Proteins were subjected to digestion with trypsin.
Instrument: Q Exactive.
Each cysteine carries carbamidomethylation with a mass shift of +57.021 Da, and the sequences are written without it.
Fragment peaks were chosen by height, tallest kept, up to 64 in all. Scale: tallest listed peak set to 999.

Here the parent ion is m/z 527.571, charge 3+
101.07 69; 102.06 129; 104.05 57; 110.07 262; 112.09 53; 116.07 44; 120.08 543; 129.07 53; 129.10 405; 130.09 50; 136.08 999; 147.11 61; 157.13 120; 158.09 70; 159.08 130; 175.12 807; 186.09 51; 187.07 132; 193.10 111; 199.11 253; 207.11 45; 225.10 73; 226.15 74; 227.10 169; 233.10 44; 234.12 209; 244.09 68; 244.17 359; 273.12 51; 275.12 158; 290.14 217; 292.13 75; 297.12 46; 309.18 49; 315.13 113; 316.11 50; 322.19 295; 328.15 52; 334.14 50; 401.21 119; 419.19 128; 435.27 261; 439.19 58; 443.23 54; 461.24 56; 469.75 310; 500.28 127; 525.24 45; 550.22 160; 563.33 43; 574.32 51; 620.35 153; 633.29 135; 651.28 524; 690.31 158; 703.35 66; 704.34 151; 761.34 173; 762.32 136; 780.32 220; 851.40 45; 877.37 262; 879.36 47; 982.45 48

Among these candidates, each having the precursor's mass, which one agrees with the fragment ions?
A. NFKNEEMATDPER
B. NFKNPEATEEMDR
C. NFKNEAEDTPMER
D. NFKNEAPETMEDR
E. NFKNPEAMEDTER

The peptide is NFKNEAPETMEDR (D).

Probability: 0.99
Annotation: 175.12 y1 | 120.08 Imm-F | 651.28 y5 | 877.37 y7 | 780.32 y6 | 290.14 y2 | 234.12 a2 | 550.22 y4 | 704.34 b6 | 762.32 y6-H2O | 102.06 Imm-E | 419.19 y3 | 315.13 int. NEA | 158.09 y1-NH3 | 439.19 y7²⁺ | 104.05 Imm-M | 443.23 int. KNEA | 112.09 Imm-R-NH3 | 328.15 int. PET | 273.12 y2-NH3 | 297.12 int. NEA-H2O